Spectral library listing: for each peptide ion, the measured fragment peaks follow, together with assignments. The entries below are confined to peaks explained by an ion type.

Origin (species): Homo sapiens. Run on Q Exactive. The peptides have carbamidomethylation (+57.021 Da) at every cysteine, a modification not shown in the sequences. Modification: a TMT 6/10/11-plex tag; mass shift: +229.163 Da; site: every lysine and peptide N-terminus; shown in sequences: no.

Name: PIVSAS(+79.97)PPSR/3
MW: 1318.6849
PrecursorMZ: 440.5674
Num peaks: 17
175.119 40 y1
228.632 11 y4²⁺
230.170 92 whole tag
262.151 10 y2
263.142 12 y5-H3PO4²⁺
327.224 6 b1
342.177 8 y3-NH3
359.204 100 y3
412.312 84 a2
456.257 48 y4
511.381 13 a3
525.277 10 y5-H3PO4
539.376 54 b3
596.315 29 y6-H3PO4
608.398 12 b4-H2O
626.408 20 b4
683.347 38 y7-H3PO4
Estimated confidence: near certain

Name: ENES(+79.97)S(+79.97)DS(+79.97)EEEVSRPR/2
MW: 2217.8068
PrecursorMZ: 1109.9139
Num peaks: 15
112.087 10 immonium R-NH3
175.119 48 y1
230.171 100 whole tag
272.172 78 y2
331.218 18 a1
359.213 78 b1
473.257 43 b2
574.303 46 a3
596.363 13 y5-H2O
602.298 100 b3
614.371 29 y5
671.320 31 b4-H3PO4
743.416 15 y6
872.457 11 y7
1070.521 17 y9-H3PO4
Estimated confidence: very likely
Alternative assignments: ENESS(+79.97)DS(+79.97)EEEVS(+79.97)RPR, long shot; ENES(+79.97)S(+79.97)DSEEEVS(+79.97)RPR, long shot